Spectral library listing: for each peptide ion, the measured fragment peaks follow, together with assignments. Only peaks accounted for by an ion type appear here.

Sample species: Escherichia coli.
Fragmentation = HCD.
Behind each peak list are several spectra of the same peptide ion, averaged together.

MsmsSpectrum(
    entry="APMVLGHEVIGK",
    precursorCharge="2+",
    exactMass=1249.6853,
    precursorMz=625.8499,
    masses=[129.103, 130.087, 141.102, 147.113, 169.098, 186.124, 201.106, 204.135, 229.100, 282.127, 300.138, 317.218, 324.131, 328.170, 371.211, 399.206, 423.198, 590.331, 739.411, 835.409, 852.496, 934.480, 951.563, 1082.605],
    heights=[63, 33, 62, 41, 62, 25, 30, 100, 52, 29, 51, 24, 23, 40, 36, 29, 29, 33, 71, 22, 73, 23, 49, 39],
    ion=["y1-H2O", "y1-NH3", "a2", "y1", "b2", "y2-H2O", "int. PM-CO", "y2", "int. PM", "b3-H2O", "b3", "y3", "int. GHE", "int. PMV", "a4", "b4", "int. GHEV", "y11 2+", "y7", "b8", "y8", "b9", "y9", "y10"]
)
Probability: 0.99

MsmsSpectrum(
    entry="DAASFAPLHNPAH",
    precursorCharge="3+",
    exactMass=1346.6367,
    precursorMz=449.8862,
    masses=[120.081, 156.077, 159.077, 187.072, 191.118, 207.113, 219.113, 235.107, 252.109, 288.135, 324.166, 393.204, 420.198, 428.726, 438.209, 575.263, 785.407],
    heights=[100, 30, 47, 27, 45, 16, 12, 8, 7, 13, 12, 11, 4, 4, 6, 7, 11],
    ion=["imm. F", "y1", "a2", "b2", "int. FA-CO", "int. SF-CO", "int. FA", "int. SF", "int. HN", "y5 2+", "y3", "y7 2+", "y4-H2O", "y8 2+", "y4", "y5", "y7"]
)
Probability: 0.99

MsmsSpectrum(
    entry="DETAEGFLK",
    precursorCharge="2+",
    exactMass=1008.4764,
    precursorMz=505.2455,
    masses=[74.061, 84.045, 84.082, 86.097, 88.040, 102.055, 120.081, 129.103, 130.087, 145.098, 147.113, 173.092, 187.073, 217.082, 245.077, 260.197, 464.287, 593.330, 647.338, 664.367, 765.415],
    heights=[13, 22, 22, 100, 19, 29, 59, 37, 19, 12, 33, 11, 10, 85, 46, 18, 23, 25, 11, 28, 45],
    ion=["imm. T", "imm. E-H2O", "imm. K-NH3", "imm. L/I", "a1", "imm. E", "imm. F", "y1-H2O", "y1-NH3", "int. TA-CO", "y1", "int. TA", "int. EG", "a2", "b2", "y2", "y4", "y5", "y6-NH3", "y6", "y7"]
)
Probability: 0.99

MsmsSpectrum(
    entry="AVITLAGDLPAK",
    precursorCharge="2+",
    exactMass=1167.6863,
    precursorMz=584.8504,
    masses=[129.102, 130.087, 143.118, 147.113, 157.134, 169.097, 171.113, 185.128, 200.139, 201.124, 211.144, 218.150, 229.118, 244.093, 284.197, 315.203, 367.234, 383.192, 385.245, 428.287, 600.334, 671.374, 784.457, 885.504, 998.589],
    heights=[35, 18, 63, 32, 9, 13, 55, 10, 11, 16, 11, 11, 13, 11, 13, 100, 40, 10, 14, 35, 28, 52, 29, 36, 10],
    ion=["y1-H2O", "y1-NH3", "a2", "y1", "int. LA-CO", "int. PA", "b2", "int. LA", "y2-H2O", "y2-NH3", "int. LP", "y2", "int. DL", "int. AGD", "b3", "y3", "b4-H2O", "int. GDLP", "b4", "y4", "y6", "y7", "y8", "y9", "y10"]
)
Probability: 0.99

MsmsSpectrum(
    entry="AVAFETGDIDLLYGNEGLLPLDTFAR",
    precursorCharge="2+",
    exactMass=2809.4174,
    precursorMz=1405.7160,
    masses=[242.150, 246.156, 277.119, 326.171, 348.156, 361.224, 389.220, 393.225, 494.273, 518.261, 609.301, 619.308, 791.357, 802.412, 819.437, 904.443, 932.521, 1019.470, 1045.605, 1102.627, 1132.555, 1231.671, 1345.713, 1402.736, 1548.774, 1565.798, 1678.883, 1791.972, 1907.006, 2192.129],
    heights=[17, 6, 8, 8, 7, 4, 4, 5, 49, 5, 10, 4, 8, 7, 100, 5, 27, 7, 4, 23, 6, 9, 9, 46, 4, 46, 21, 11, 17, 6],
    ion=["b3", "y2", "int. FE", "int. PLD", "int. AFE", "a4", "b4", "y3", "y4", "b5", "y5", "b6", "b8", "y7-NH3", "y7", "b9", "y8", "b10", "y9", "y10", "b11", "y11", "y12", "y13", "y14-NH3", "y14", "y15", "y16", "y17", "y20"]
)
Probability: 0.99